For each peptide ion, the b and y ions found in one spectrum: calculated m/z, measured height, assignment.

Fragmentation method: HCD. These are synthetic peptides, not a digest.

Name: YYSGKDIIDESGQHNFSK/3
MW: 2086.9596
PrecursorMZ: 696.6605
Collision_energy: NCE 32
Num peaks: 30
147.113 41 y1
234.145 34 y2
300.145 34 b5²⁺
316.661 6 y5²⁺
327.134 52 b2
381.213 11 y3
409.201 20 y7²⁺
414.166 13 b3
452.717 28 y8²⁺
495.256 34 y4
574.752 17 y10²⁺
599.282 7 b5
631.294 27 y11²⁺
632.315 43 y5
636.293 8 b11²⁺
687.836 24 y12²⁺
714.309 15 b6
745.350 18 y13²⁺
760.374 11 y6
809.397 21 y14²⁺
817.395 41 y7
827.393 40 b7
837.908 31 y15²⁺
881.424 100 y16²⁺
904.427 41 y8
962.955 17 y17²⁺
1033.470 17 y9
1148.497 41 y10
1261.581 20 y11
1374.665 9 y12

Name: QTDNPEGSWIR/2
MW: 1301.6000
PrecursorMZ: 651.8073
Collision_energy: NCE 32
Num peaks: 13
175.119 14 y1
230.114 8 b2
288.203 8 y2
345.140 2 b3
422.719 29 y7²⁺
474.282 9 y3
561.314 7 y4
618.336 49 y5
747.378 18 y6
844.431 100 y7
958.474 24 y8
1073.501 33 y9
1174.549 10 y10

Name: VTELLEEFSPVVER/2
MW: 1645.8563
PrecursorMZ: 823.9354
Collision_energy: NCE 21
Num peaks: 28
175.119 2 y1
201.123 3 b2
304.162 8 y2
330.166 6 b3
403.230 9 y3
443.250 12 b4
502.298 1 y4
546.272 1 y9²⁺
556.334 13 b5
599.351 100 y5
602.814 1 y10²⁺
659.356 1 y11²⁺
685.377 8 b6
686.383 21 y6
723.877 2 y12²⁺
774.401 1 y13²⁺
814.419 10 b7
833.452 16 y7
961.488 10 b8
962.494 18 y8
1048.520 31 b9
1091.537 23 y9
1145.573 1 b10
1204.621 12 y10
1244.641 1 b11
1317.705 3 y11
1343.709 1 b12
1446.747 1 y12

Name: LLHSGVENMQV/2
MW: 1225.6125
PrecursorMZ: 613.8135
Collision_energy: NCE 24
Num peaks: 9
246.145 39 y2
364.234 21 b3
425.725 22 b8²⁺
491.245 61 b9²⁺
555.274 77 b10²⁺
607.356 29 b6
736.399 25 b7
850.442 86 b8
981.482 100 b9

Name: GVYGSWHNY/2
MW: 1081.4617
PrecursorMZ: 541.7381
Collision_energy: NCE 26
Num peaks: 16
157.097 27 b2
182.081 7 y1
296.124 4 y2
320.160 7 b3
353.651 1 y5²⁺
377.182 4 b4
382.162 1 y6²⁺
433.183 13 y3
463.693 91 y7²⁺
513.227 2 y8²⁺
619.262 13 y4
706.294 25 y5
763.316 89 y6
787.352 1 b7
901.395 2 b8
926.379 100 y7

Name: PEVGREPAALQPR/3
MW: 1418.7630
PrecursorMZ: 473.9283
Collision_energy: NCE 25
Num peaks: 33
175.119 1 y1
200.619 1 y3²⁺
227.103 19 b2
257.161 1 y4²⁺
270.150 1 b5²⁺
272.172 3 y2
292.679 1 y5²⁺
326.171 3 b3
334.672 4 b6²⁺
376.724 2 y7²⁺
383.193 2 b4
383.198 2 b7²⁺
400.230 4 y3
418.717 5 b8²⁺
441.246 1 y8²⁺
454.235 5 b9²⁺
510.777 2 b10²⁺
513.314 5 y4
519.296 1 y9²⁺
539.294 1 b5
547.807 22 y10²⁺
574.807 1 b11²⁺
584.352 7 y5
597.341 100 y11²⁺
623.333 1 b12²⁺
655.389 2 y6
661.862 70 y12²⁺
668.336 2 b6
752.441 4 y7
836.426 1 b8
881.484 1 y8
907.463 2 b9
1020.547 1 b10

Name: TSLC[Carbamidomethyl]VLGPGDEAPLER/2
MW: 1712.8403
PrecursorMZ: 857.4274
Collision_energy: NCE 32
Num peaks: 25
175.119 6 y1
189.087 4 b2
302.171 4 b3
304.162 2 y2
417.246 1 y3
462.202 11 b4
492.243 3 y9²⁺
514.298 13 y4
520.754 2 y10²⁺
561.270 6 b5
577.296 1 y11²⁺
585.336 13 y5
626.830 1 y12²⁺
674.354 1 b6
706.846 1 y13²⁺
714.378 18 y6
731.376 1 b7
829.405 3 y7
886.427 4 y8
983.479 56 y9
1040.501 100 y10
1153.585 56 y11
1252.653 14 y12
1412.684 7 y13
1525.768 1 y14

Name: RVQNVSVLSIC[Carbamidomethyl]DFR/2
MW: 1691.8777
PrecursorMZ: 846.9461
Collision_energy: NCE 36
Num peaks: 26
175.119 16 y1
256.177 1 b2
322.187 100 y2
384.235 2 b3
437.214 3 y3
448.769 1 b8²⁺
492.285 1 b9²⁺
498.278 2 b4
597.245 2 y4
597.347 2 b5
684.379 4 b6
710.329 1 y5
783.447 9 b7
797.361 4 y6
896.531 6 b8
910.445 5 y7
983.563 7 b9
1009.514 4 y8
1096.546 9 y9
1195.614 4 y10
1256.678 1 b11
1309.657 4 y11
1371.705 37 b12
1437.715 3 y12
1518.773 1 b13
1536.784 3 y13

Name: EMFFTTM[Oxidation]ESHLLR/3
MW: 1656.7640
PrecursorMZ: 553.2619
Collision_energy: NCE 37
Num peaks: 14
175.119 98 y1
261.090 26 b2
288.203 52 y2
313.193 15 y5²⁺
401.287 40 y3
451.232 30 y7²⁺
501.755 44 y8²⁺
538.346 55 y4
552.279 23 y9²⁺
625.378 94 y5
754.421 100 y6
901.456 34 y7
1002.504 18 y8
1103.551 12 y9

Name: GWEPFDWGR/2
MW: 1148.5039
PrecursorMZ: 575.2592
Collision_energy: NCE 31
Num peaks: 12
175.119 3 y1
232.140 7 y2
244.108 62 b2
340.661 1 y5²⁺
373.151 4 b3
389.188 20 y6²⁺
418.220 25 y3
453.709 1 y7²⁺
533.247 11 y4
680.315 10 y5
777.368 100 y6
906.410 20 y7

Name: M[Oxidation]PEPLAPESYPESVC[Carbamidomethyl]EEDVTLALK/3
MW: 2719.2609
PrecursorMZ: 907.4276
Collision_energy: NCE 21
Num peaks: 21
147.113 11 y1
260.197 6 y2
331.234 10 y3
444.318 8 y4
545.366 7 y5
589.292 21 y10²⁺
655.312 25 b6
682.342 6 y12²⁺
795.390 100 y14²⁺
881.407 8 b8
888.504 10 y8
968.439 16 b9
1017.546 13 y9
1033.485 9 y18²⁺
1131.503 62 b10
1177.577 44 y10
1276.645 10 y11
1357.598 6 b12
1363.677 7 y12
1543.698 8 b14
1589.773 12 y14

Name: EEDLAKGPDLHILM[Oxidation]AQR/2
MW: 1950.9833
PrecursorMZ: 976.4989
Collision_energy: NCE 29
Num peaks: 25
175.119 15 y1
259.092 5 b2
374.119 27 b3
374.215 8 y3
487.203 21 b4
558.241 21 b5
633.835 9 y11²⁺
634.334 18 y5
686.336 10 b6
697.882 56 y12²⁺
733.401 32 y13²⁺
743.357 28 b7
747.418 12 y6
789.943 36 y14²⁺
847.456 19 y15²⁺
884.477 14 y7
911.978 16 y16²⁺
955.437 21 b9
997.561 30 y8
1209.641 43 y10
1266.662 100 y11
1318.664 10 b12
1394.757 23 y12
1431.748 7 b13
1465.794 11 y13

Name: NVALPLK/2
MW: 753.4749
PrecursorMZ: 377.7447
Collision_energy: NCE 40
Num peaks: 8
147.113 97 y1
214.119 10 b2
260.197 44 y2
285.156 21 b3
357.250 100 y3
398.240 9 b4
470.334 12 y4
541.371 8 y5

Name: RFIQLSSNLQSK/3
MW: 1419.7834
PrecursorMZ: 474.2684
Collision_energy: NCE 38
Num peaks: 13
147.113 24 y1
234.145 20 y2
273.163 5 b4²⁺
304.177 34 b2
362.203 12 y3
417.261 86 b3
475.287 15 y4
545.319 100 b4
589.330 12 y5
658.404 16 b5
676.362 22 y6
763.394 24 y7
876.479 4 y8